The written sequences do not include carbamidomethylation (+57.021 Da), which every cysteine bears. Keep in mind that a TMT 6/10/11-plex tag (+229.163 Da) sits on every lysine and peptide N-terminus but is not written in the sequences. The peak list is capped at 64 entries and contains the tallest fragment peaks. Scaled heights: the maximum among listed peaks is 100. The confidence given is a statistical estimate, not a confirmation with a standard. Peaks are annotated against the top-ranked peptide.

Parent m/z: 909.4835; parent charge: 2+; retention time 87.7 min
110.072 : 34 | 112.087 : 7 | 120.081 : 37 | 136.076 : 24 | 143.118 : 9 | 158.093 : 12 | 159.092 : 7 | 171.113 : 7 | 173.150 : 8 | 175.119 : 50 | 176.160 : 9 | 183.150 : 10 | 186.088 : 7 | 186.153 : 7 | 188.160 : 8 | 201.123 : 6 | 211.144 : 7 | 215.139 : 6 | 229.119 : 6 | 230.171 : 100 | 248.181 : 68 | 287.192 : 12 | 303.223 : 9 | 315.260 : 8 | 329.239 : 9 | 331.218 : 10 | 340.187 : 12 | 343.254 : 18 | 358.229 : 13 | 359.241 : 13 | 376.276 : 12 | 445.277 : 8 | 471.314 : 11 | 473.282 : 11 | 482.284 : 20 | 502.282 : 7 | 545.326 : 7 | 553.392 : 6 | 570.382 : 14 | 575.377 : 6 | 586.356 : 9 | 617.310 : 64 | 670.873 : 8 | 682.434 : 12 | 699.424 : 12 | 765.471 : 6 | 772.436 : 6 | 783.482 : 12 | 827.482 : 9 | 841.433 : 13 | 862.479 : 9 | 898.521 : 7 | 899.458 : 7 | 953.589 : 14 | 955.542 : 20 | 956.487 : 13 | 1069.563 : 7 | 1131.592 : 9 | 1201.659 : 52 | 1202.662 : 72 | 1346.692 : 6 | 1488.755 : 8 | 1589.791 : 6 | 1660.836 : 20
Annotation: 112.09 = imm. R-NH3, 120.08 = imm. F, 158.09 = y1-NH3, 175.12 = y1, 230.17 = tag ion, 303.22 = a1, 331.22 = b1, 340.19 = internal-PLE, 473.28 = y4, 502.28 = b3, 617.31 = b4, 862.48 = y7, 956.49 = b7, 1201.66 = y10, 1202.66 = y10 13C
First choice: TGNDPLELFEQAVR, 99%
Modified residues: only the fixed ones
Elemental formula: C77[13C]4H129N20[15N]O26
Protein's organism: Synechococcus elongatus
Neutral mass: 1816.952 Da
Stretches of unproven order: G2-N3, P5-E7, L8-E10, Q11-V13

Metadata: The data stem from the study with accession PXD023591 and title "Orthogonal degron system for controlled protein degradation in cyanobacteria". The sample is from Synechococcus elongatus PCC 7942 = FACHB-805. Recorded for this sample: strain: PCC 7942; method: TMT labelling, nanoLC-MS/MS Q Exactive HF-X, HCD DDA; mixed conditions: uninduced, 2 h induced, 4 h induced degron system (3 replicates each). Protease for the digest: trypsin.